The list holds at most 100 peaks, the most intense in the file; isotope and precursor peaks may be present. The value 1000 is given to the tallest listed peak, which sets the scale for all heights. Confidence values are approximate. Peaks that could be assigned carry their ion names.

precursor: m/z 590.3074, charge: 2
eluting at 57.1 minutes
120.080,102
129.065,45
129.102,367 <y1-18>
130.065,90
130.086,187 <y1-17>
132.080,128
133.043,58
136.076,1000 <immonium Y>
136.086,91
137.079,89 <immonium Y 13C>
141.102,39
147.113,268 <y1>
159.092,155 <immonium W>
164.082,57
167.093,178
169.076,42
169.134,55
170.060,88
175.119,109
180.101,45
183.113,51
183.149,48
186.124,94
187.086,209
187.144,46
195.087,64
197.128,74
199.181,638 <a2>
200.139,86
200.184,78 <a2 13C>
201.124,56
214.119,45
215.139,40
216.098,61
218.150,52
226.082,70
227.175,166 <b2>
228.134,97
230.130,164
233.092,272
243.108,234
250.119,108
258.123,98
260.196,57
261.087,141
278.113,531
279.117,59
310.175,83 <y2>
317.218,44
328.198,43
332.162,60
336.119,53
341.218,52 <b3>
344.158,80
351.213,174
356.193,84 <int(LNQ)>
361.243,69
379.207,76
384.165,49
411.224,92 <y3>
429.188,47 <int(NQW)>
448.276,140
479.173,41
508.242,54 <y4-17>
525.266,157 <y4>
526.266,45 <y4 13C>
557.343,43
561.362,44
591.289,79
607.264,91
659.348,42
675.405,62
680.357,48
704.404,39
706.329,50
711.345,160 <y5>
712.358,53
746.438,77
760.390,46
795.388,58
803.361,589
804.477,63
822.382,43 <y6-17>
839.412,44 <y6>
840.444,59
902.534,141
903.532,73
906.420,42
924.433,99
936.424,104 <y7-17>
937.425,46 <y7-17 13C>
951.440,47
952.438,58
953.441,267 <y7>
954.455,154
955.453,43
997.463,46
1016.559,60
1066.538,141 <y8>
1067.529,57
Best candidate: ILNQWNTYK (very likely)
PTMs: none
Molecular formula: C55H82N14O15
Theoretical neutral mass: 1178.6084 Da
Mass error: -6.9 ppm
Order taken from the database: none

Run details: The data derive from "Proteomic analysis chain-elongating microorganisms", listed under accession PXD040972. The sample: organism: Clostridium kluyveri-dominated enrichment culture; material: cell pellet; medium: mineral medium. Cleavage enzyme: trypsin. Instrument: Q Exactive; fragmentation: HCD.